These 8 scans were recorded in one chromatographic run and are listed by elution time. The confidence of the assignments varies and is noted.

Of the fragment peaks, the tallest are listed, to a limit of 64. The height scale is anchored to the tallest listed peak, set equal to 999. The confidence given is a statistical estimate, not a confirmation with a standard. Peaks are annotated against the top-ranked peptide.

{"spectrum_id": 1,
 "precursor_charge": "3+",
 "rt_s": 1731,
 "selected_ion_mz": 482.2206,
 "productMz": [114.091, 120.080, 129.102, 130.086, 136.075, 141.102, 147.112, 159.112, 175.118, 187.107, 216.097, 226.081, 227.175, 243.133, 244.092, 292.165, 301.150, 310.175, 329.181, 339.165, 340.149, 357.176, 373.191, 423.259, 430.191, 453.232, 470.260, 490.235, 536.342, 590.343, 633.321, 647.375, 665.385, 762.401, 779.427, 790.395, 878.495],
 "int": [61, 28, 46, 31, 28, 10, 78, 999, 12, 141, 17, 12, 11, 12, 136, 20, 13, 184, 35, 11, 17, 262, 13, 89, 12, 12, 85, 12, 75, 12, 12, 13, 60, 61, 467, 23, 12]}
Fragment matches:
- y1 +R, 175.118
- y4 +C[+71.0371]LK, 590.343
- y7-H2O²⁺, 490.235
- F immonium, 120.080
- Y immonium, 136.075
Leading candidate: GNEFEDYC[+71.0371]LKR
ID confidence: low
Competing matches: IENEYETWTMK selected as M+1 - very low
More than one sequence is compatible with the scan.

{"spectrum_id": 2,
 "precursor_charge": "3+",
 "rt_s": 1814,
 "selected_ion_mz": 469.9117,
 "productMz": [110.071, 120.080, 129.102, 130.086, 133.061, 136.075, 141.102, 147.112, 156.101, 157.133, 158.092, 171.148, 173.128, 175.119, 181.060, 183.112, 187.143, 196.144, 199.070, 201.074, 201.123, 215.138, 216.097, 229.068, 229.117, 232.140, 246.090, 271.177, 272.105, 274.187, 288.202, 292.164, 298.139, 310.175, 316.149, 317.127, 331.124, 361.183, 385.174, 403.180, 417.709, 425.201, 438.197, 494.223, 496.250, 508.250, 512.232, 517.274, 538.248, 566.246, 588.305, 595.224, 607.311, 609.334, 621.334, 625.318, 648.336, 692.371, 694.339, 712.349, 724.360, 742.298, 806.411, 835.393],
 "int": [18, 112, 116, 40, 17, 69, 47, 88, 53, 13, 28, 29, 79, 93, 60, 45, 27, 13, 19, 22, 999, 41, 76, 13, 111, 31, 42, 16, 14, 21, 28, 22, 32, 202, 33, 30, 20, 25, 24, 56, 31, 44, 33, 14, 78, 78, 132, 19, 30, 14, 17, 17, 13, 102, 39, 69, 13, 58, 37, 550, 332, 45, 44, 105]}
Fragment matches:
- y1 +K, 147.112
- y5, 648.336
- y1-H2O, 129.102
- y1-NH3, 130.086
- a2, 215.138
Leading candidate: LELM[+15.9949]EKDLC[+71.0371]VK
ID confidence: low

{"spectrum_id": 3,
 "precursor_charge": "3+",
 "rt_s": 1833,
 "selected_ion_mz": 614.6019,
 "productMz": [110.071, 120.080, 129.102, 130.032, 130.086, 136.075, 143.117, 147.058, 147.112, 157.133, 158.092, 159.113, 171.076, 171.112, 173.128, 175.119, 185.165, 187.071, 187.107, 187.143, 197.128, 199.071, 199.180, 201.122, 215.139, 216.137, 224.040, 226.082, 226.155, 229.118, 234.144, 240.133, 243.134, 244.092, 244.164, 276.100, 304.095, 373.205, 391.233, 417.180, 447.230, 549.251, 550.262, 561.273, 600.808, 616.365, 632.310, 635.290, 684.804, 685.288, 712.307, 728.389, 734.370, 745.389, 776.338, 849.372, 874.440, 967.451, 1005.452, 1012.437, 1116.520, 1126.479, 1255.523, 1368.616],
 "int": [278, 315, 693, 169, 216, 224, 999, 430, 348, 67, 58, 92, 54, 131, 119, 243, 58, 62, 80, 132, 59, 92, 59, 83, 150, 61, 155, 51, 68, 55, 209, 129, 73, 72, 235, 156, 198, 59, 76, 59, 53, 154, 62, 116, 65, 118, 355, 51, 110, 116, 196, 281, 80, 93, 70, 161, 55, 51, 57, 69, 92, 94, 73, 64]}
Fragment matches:
- y1 +K, 147.112
- y2 +S, 234.144
- y5 +GEE, 549.251
- y6 +Y, 712.307
- y7 +H, 849.372
- y8 +Y, 1012.437
- y9 +N, 1126.479
- y10 +E, 1255.523
- y11 +L, 1368.616
- y11²⁺, 684.804
- b2 +GI, 171.112
- y1-H2O, 129.102
- y1-NH3, 130.086
- y2-H2O, 216.137
- a2, 143.117
- int(IC[+71.0371]E), 417.180
- H immonium, 110.071
- Y immonium, 136.075
Leading candidate: GIC[+71.0371]ELENYHYGEESK
ID confidence: high

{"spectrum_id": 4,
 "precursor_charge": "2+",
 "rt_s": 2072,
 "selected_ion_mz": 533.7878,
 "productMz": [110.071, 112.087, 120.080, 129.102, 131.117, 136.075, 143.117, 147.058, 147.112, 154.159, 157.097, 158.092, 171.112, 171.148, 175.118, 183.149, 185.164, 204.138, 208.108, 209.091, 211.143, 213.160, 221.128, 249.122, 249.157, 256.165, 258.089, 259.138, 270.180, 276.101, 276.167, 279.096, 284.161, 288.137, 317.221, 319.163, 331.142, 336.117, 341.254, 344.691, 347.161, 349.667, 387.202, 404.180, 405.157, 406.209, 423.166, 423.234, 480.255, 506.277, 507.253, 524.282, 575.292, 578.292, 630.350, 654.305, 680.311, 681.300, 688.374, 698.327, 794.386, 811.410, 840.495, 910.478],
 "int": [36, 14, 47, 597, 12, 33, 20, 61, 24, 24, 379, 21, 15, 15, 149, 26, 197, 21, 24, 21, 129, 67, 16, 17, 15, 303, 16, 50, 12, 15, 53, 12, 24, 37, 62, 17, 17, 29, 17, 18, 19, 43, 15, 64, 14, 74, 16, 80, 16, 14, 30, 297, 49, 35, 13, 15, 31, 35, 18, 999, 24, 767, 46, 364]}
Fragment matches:
- y1 +R, 175.118
- y2 +T, 276.167
- y3 +F, 423.234
- y4 +T, 524.282
- y5 +C[+71.0371], 698.327
- y5²⁺, 349.667
- y6 +L, 811.410
- y6²⁺, 406.209
- y7 +V, 910.478
- b2 +GV, 157.097
- b3 +V, 256.165
- y1-NH3, 158.092
- y2-NH3, 259.138
- y4-NH3, 507.253
- y5-H2O, 680.311
- y5-NH3, 681.300
- y6-NH3, 794.386
- a2, 129.102
- int(VL-CO), 185.164
- int(VL), 213.160
- int(TF-CO), 221.128
- int(TF), 249.122
- int(C[+71.0371]T-H2O), 258.089
- int(C[+71.0371]T), 276.101
- int(LC[+71.0371]), 288.137
- int(VLC[+71.0371]), 387.202
- int(C[+71.0371]TF-H2O), 405.157
- int(C[+71.0371]TF), 423.166
- R-NH3 immonium, 112.087
- F immonium, 120.080
Leading candidate: GVVLC[+71.0371]TFTR
ID confidence: high

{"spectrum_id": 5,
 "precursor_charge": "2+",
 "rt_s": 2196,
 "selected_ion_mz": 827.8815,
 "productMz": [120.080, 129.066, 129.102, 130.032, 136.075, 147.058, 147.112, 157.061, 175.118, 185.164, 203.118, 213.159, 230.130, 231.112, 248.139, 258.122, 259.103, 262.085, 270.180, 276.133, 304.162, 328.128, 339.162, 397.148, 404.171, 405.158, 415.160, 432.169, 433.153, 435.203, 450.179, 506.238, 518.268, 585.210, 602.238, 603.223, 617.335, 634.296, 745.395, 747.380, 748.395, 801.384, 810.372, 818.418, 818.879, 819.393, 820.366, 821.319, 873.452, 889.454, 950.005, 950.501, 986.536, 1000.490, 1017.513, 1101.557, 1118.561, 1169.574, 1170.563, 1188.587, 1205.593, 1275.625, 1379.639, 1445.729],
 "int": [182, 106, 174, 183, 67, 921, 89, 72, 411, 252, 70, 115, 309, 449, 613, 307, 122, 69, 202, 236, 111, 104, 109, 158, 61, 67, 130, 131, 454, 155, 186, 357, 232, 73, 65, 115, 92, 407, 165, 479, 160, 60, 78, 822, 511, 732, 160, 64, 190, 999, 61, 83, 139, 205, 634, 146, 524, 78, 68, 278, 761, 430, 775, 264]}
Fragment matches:
- y1 +R, 175.118
- y2 +E, 304.162
- y3 +M, 435.203
- y4 +A, 506.238
- y5 +Q, 634.296
- y6 +L, 747.380
- y7 +A, 818.418
- y8 +A, 889.454
- y9 +Q, 1017.513
- y10 +T, 1118.561
- y11 +S, 1205.593
- y12 +C[+71.0371], 1379.639
- b2 +QF, 276.133
- b3 +C[+71.0371], 450.179
- y7-NH3, 801.384
- y9-NH3, 1000.490
- b2-H2O, 258.122
- b3-H2O, 432.169
- b3-NH3, 433.153
- a2, 248.139
- precursor-H2O²⁺, 818.879
- int(C[+71.0371]S), 262.085
- F immonium, 120.080
Leading candidate: QFC[+71.0371]STQAALQAMER
ID confidence: high

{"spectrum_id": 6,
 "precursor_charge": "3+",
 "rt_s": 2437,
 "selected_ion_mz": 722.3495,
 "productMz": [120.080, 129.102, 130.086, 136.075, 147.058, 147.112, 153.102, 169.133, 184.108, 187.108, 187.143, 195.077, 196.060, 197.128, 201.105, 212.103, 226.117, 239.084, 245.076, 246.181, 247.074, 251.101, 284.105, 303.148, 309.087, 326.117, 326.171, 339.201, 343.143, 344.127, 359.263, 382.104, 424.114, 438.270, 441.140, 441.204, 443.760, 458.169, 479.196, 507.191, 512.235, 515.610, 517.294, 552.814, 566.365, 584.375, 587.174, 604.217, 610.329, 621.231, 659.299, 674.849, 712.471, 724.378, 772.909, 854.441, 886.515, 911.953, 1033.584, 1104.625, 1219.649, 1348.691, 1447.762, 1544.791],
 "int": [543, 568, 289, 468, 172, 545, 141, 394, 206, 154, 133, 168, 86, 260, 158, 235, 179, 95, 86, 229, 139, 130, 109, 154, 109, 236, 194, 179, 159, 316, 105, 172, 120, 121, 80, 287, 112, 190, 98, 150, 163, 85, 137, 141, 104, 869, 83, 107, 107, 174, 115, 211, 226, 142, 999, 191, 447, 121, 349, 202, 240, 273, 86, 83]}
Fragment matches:
- y1 +K, 147.112
- y2 +V, 246.181
- y3 +L, 359.263
- y5 +PQ, 584.375
- y6 +K, 712.471
- y7 +C[+71.0371], 886.515
- y7²⁺, 443.760
- y8 +F, 1033.584
- y8²⁺, 517.294
- y9 +A, 1104.625
- y9²⁺, 552.814
- y10 +D, 1219.649
- y10²⁺, 610.329
- y11 +E, 1348.691
- y11²⁺, 674.849
- y12 +V, 1447.762
- y12²⁺, 724.378
- y13²⁺ +P, 772.909
- y14²⁺ +Y, 854.441
- y15²⁺ +D, 911.953
- b2 +NP, 212.103
- b3 +M, 343.143
- b4 +D, 458.169
- b5 +Y, 621.231
- y1-H2O, 129.102
- y1-NH3, 130.086
- b2-NH3, 195.077
- b3-NH3, 326.117
- b4-NH3, 441.140
- a2, 184.108
- int(PV-CO), 169.133
- int(PV), 197.128
- int(PQ), 226.117
- int(ED), 245.076
- int(MD), 247.074
- int(C[+71.0371]K), 303.148
- int(PVE), 326.171
- int(PQL), 339.201
- int(PMD), 344.127
- int(PQLV), 438.270
- int(PMDY), 507.191
- int(PVEDA), 512.235
- int(PVEDAF), 659.299
- F immonium, 120.080
- Y immonium, 136.075
Leading candidate: NPMDYPVEDAFC[+71.0371]KPQLVK
ID confidence: high

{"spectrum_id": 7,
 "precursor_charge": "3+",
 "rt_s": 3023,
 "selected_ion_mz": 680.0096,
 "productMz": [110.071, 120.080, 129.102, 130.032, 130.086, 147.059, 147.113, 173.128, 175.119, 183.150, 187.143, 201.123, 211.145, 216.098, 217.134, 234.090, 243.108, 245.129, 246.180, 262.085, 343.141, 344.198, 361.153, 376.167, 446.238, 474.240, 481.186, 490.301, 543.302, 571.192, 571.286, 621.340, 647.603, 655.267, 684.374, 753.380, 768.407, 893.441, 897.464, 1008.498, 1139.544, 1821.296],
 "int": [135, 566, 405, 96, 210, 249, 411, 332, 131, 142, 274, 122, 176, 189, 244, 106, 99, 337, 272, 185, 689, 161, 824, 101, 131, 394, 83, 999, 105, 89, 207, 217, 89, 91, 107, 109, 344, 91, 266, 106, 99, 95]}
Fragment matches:
- y1 +K, 147.113
- y2 +V, 246.180
- y4 +PF, 490.301
- y5 +M, 621.340
- y6 +F, 768.407
- y7 +E, 897.464
- y9 +NQ, 1139.544
- b2 +C[+71.0371]S, 262.085
- b3 +V, 361.153
- b4 +L, 474.240
- b5 +P, 571.286
- b6 +L, 684.374
- y1-H2O, 129.102
- y1-NH3, 130.086
- y8-NH3, 1008.498
- b3-H2O, 343.141
- a1, 147.059
- a2, 234.090
- int(LS-CO), 173.128
- int(LP-CO), 183.150
- int(LS), 201.123
- int(LP), 211.145
- int(SQ), 216.098
- int(PF-CO), 217.134
- int(QN), 243.108
- int(PF), 245.129
- int(PFV), 344.198
- int(FMP), 376.167
- F immonium, 120.080
Leading candidate: C[+71.0371]SVLPLSQNQEFMPFVK
ID confidence: high

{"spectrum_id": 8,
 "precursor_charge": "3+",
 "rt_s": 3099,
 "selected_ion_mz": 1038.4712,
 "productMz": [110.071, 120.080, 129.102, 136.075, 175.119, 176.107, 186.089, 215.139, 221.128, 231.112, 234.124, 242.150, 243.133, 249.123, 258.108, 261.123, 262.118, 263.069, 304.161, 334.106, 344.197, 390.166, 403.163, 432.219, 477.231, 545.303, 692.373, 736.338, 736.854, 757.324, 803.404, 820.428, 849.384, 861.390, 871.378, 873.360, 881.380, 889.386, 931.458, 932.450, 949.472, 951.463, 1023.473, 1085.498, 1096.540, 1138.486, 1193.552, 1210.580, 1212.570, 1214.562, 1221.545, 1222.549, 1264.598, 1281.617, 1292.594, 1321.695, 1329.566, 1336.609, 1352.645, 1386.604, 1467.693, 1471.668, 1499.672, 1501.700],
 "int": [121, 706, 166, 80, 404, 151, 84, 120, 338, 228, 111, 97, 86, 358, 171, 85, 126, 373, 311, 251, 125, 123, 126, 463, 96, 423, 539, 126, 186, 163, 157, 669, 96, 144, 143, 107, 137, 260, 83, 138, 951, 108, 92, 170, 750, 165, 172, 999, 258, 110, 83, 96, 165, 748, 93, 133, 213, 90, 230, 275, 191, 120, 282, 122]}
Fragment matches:
- y1 +R, 175.119
- y2 +E, 304.161
- y3 +Q, 432.219
- y4 +L, 545.303
- y5 +F, 692.373
- y6 +Q, 820.428
- y7 +E, 949.472
- y8 +F, 1096.540
- y9 +N, 1210.580
- y10 +A, 1281.617
- y11 +A, 1352.645
- y12 +D, 1467.693
- b2 +FT, 249.123
- b4 +LD, 477.231
- b7 +C[+71.0371]TH, 889.386
- b9 +PV, 1085.498
- b10 +E, 1214.562
- b11 +D, 1329.566
- b12 +G, 1386.604
- b13 +I, 1499.672
- b15²⁺ +M[+15.9949]D, 881.380
- y6-NH3, 803.404
- y7-H2O, 931.458
- y7-NH3, 932.450
- y9-NH3, 1193.552
- y10-NH3, 1264.598
- b2-H2O, 231.112
- b3-H2O, 344.197
- b7-H2O, 871.378
- b20-H2O²⁺, 1138.486
- a2, 221.128
- a7, 861.390
- int(TL), 215.139
- int(NF-CO), 234.124
- int(LQ), 242.150
- int(EQ), 258.108
- int(NF), 262.118
- int(M[+15.9949]D), 263.069
- int(M[+15.9949]DA), 334.106
- int(LDC[+71.0371]), 403.163
- H immonium, 110.071
- F immonium, 120.080
Leading candidate: FTLDC[+71.0371]THPVEDGIM[+15.9949]DAANFEQFLQER
ID confidence: high

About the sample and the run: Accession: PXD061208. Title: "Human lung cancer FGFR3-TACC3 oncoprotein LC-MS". The biological source of the sample is Homo sapiens. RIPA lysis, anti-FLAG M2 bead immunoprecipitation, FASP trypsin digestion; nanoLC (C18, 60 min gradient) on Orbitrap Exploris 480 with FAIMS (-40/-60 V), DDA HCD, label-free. Experimental condition: strain: A549; material: cell lysate immunoprecipitate; genotype: FGFR3 overexpression; extract: anti-FLAG immunoprecipitation. Proteolysis: trypsin. Tandem mass spectra were obtained on Orbitrap Exploris 480 by means of HCD fragmentation.